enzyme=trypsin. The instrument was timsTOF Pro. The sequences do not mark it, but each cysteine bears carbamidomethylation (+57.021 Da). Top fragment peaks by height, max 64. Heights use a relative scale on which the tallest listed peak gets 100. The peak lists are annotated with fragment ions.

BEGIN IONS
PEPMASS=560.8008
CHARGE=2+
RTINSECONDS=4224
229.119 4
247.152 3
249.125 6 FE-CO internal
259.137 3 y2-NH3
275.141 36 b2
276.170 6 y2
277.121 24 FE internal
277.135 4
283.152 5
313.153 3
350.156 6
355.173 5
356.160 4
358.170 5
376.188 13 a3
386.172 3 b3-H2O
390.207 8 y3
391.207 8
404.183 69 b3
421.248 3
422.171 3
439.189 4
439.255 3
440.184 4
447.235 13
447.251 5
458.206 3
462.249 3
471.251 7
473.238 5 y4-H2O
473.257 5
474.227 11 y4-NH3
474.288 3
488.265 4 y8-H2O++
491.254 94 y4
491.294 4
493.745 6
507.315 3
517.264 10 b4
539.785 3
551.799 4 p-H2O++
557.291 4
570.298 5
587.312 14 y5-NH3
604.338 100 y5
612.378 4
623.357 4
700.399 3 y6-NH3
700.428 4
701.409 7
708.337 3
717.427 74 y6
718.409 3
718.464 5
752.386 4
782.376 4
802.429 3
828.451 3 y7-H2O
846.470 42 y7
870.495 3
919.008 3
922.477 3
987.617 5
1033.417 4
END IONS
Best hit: [Formyl]-VFELLTNTR
Estimated confidence: probable
Formula: C50H81N13O16
Theoretical neutral mass: 1119.5924 Da
Backbone bonds with an ion: 6 of 8